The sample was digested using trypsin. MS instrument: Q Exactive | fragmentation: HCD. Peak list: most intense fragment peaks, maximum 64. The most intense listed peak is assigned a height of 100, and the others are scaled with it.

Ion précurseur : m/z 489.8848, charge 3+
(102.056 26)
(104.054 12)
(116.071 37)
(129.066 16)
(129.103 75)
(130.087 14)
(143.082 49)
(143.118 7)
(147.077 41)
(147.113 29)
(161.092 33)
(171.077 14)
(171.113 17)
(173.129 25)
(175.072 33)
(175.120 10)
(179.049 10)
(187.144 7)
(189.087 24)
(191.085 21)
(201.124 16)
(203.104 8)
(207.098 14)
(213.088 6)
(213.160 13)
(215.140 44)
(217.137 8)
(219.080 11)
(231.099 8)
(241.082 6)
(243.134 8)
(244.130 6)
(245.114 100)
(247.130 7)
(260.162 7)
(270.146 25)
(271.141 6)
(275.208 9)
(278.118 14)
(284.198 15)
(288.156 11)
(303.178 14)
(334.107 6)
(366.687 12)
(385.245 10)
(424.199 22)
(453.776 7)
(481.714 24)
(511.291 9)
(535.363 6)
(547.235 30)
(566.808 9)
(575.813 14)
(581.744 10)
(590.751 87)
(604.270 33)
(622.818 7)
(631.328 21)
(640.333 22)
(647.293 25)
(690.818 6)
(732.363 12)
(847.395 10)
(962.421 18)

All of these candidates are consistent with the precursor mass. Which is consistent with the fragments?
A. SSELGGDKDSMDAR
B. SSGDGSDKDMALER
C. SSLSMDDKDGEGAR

The answer is C.

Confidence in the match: 99%
Fragment matches:
175.120,y1
303.178,y3
604.270,y6
732.363,y7
366.687,y7(2+)
847.395,y8
424.199,y8(2+)
962.421,y9
481.714,y9(2+)
547.235,y10(2+)
590.751,y11(2+)
647.293,y12(2+)
175.072,b2
288.156,b3
581.744,y11-H2O(2+)
270.146,b3-H2O
147.077,a2
260.162,a3
334.107,SMD internal
102.056,imm E
104.054,imm M